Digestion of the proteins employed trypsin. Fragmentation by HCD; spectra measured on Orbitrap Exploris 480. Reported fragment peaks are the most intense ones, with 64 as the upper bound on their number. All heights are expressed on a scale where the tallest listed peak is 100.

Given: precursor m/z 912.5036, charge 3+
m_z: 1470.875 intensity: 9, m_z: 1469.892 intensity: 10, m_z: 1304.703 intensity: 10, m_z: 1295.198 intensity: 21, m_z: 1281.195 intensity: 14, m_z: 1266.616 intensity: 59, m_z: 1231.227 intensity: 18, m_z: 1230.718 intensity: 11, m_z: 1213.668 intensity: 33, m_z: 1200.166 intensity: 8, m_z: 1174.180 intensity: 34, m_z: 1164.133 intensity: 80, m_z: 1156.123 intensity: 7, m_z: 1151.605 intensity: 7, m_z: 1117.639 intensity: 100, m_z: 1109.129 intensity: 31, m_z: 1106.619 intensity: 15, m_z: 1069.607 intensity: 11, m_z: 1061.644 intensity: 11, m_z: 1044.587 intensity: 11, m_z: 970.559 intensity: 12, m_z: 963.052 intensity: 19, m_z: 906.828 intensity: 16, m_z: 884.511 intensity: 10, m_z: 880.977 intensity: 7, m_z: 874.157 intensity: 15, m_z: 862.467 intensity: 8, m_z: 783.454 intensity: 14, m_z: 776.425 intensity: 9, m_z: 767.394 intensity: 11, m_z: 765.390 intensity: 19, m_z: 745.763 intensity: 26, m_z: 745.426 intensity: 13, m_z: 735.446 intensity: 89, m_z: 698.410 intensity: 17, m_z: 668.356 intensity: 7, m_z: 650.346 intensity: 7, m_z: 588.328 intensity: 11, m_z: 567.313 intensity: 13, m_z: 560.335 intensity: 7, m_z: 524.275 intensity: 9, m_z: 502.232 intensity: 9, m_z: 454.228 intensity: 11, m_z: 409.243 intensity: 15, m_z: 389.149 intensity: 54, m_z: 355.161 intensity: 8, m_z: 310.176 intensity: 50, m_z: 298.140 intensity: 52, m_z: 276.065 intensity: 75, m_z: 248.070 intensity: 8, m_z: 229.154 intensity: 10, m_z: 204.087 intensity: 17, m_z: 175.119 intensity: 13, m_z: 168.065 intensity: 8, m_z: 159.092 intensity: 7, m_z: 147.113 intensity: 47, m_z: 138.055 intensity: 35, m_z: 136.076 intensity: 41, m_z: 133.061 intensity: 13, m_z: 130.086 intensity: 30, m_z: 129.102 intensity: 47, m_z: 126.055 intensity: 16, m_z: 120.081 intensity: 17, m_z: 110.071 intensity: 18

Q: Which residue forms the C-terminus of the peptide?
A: K, lysine.

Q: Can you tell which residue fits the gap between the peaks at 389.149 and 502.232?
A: The gap amounts to 113.083; the matching residue is leucine or isoleucine (L/I) at residue mass 113.084.

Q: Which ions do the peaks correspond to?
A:
147.113 → y1
310.176 → y2
409.243 → y3
524.275 → y4
862.467 → y7
1469.892 → y12
735.446 → y12++
1117.639 → y19++
1174.180 → y20++
1230.718 → y21++
874.157 → y22+++
276.065 → b2
389.149 → b3
502.232 → b4
1266.616 → b11
880.977 → b15++
1106.619 → b19++
1164.133 → b20++
1213.668 → b21++
1295.198 → b22++
129.102 → y1-H2O
130.086 → y1-NH3
1109.129 → y19-NH3++
248.070 → a2
906.828 → parent-NH3+++
454.228 → int PLQD
136.076 → Imm-Y
1231.227 → y21++ isotope

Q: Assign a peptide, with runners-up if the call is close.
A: DC(cam)ILPPTRPTDKPLRLPLQDVYK
Confidence: 98%